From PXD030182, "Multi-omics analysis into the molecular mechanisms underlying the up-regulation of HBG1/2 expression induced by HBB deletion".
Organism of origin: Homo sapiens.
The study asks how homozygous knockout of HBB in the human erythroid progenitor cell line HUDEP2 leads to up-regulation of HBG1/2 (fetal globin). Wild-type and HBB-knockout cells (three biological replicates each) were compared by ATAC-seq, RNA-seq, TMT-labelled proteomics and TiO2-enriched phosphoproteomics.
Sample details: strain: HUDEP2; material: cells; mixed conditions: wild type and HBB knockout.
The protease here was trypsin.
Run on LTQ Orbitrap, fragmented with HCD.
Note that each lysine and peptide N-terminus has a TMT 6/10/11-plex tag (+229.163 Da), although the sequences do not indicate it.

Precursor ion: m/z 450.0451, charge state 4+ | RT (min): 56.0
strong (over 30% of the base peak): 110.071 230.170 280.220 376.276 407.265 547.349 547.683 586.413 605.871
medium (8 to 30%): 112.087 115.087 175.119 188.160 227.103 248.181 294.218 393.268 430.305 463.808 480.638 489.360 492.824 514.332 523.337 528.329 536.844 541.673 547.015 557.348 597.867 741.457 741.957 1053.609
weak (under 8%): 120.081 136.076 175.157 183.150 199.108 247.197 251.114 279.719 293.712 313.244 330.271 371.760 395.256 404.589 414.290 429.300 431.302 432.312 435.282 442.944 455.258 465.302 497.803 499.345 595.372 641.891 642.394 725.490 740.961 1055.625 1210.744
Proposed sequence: KPELERPIK
Reliability: 0.99
Bonds covered: 8 of 8; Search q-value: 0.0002; Source protein: Large neutral amino acids transporter small subunit 1 (SLC7A5, Q01650); Protein positions: 422-430
Fragment annotation: 112.09 = R-NH3 immonium, 230.17 = whole tag, 293.71 = y(3)++, 294.22 = b(1)++, 371.76 = y(4)++, 376.28 = y(1)+, 404.59 = b(6)+++, 407.27 = b(3)++, 463.81 = b(4)++, 489.36 = y(2)+, 492.82 = y(6)++, 528.33 = b(5)++, 557.35 = y(7)++, 586.41 = y(3)+, 597.87 = b(6)-NH3++, 605.87 = y(8)++, 725.49 = y(4)-NH3+, 1210.74 = y(8)+